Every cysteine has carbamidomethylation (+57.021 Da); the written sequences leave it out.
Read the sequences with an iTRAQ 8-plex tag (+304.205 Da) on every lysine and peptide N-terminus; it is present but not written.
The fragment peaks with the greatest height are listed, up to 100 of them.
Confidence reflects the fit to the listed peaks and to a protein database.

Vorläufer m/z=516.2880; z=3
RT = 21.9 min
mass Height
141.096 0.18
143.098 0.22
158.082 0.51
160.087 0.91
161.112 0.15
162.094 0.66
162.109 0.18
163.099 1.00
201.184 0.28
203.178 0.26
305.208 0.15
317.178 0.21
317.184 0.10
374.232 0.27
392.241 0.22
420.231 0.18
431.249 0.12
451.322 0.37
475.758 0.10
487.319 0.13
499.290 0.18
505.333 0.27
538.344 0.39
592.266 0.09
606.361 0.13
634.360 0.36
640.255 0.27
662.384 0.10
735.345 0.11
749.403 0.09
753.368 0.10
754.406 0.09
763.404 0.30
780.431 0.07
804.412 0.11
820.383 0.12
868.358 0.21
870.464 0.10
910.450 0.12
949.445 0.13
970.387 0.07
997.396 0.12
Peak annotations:
ion	m/z
y1 +K	451.322
y2 +S	538.344
b1 +S	392.241
b2 +L	505.333
b3 +E	634.360
b4 +E	763.404
b5 +M[Oxidation]	910.450
b2-18	487.319
a3	606.361
cleaved tag	305.208
Matches: {"SLEEM[Oxidation]VSK": "99%"}
Modified residues: oxidation on M5
Formula: C52[13C]14H115N15[15N]2O22S
Theoretical neutral mass: 1545.8534 Da
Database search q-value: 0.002
Protein: 6-phosphogluconate dehydrogenase, decarboxylating (PGD, A0ABI8A0Y7)
Species: Felis catus
Stretches of unproven order: none

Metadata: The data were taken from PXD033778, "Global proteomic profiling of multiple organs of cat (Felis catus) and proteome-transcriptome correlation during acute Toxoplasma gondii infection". organism=Felis catus. The sample: time: 7 days post-infection. Proteins were proteolysed with trypsin. What were the spectra measured on? TripleTOF 5600.